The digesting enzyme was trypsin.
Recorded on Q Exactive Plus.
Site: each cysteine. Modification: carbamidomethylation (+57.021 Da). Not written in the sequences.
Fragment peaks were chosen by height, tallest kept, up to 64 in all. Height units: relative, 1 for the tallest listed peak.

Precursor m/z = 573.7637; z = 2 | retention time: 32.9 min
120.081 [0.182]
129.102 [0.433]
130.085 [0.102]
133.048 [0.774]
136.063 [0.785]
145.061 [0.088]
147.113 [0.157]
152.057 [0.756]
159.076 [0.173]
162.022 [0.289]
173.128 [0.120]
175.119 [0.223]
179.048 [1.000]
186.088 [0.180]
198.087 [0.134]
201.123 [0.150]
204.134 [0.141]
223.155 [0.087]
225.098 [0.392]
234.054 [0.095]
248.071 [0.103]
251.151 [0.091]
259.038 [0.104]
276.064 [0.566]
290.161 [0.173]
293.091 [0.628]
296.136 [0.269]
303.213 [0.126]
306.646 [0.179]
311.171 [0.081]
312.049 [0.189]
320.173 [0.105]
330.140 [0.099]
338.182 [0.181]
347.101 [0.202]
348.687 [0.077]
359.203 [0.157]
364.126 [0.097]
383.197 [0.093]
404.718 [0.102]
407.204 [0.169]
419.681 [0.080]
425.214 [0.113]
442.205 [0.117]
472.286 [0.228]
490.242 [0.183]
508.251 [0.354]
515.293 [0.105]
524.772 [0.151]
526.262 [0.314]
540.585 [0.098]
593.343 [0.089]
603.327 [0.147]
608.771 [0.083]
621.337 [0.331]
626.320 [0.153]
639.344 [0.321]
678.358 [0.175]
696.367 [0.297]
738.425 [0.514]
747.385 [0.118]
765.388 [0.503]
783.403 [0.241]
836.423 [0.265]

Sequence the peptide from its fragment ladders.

A precursor at m/z 573.7637 with charge 2+ means a neutral mass of 1145.513 Da.

y series (read from the C-terminus; start 19.018, water plus a proton):
y1 179.048: +160.030 = C(+57.02)
y2 293.091: +114.043 = N
y3 364.126: +71.035 = A
Step from the final y ion to the whole peptide (MH+): 782.39 = a stretch that the mass alone does not identify

b ladder from the N-terminus, baseline proton = 1.007:
b2 225.098: +224.091 = a gap (could be H + S, in either order)
b3 338.182: +113.084 = L/I
b4 425.214: +87.032 = S
b5 526.262: +101.048 = T
b6 639.344: +113.082 = L/I
b7 696.367: +57.023 = G
b8 783.403: +87.036 = S
MH+ minus water minus the last b ion: 345.11 = a stretch that the mass alone does not identify

Together the steps give <224.091>LSTLGSANC, with each open stretch written as its mass. Read L as L or I.

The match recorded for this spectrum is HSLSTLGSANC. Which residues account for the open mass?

224.091 = HS (calculated 224.091)
Its calculated mass is 1145.514 Da, and the precursor gives 1145.513.

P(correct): 99%
Peak labels:
y1 179.048
y2 293.091
y3 364.126
b2 225.098
b3 338.182
b4 425.214
b5 526.262
b6 639.344
b6^2+ 320.173
b7 696.367
b7^2+ 348.687
b8 783.403
y2-17 276.064
y3-17 347.101
b4-18 407.204
b5-18 508.251
b6-18 621.337
b6-18^2+ 311.171
b7-18 678.358
b8-18 765.388
b8-18^2+ 383.197
b9-18 836.423
internal GS 145.061
internal SA 159.076
internal SL-28 173.128
internal AN 186.088
internal SL 201.123
internal GSAN 330.140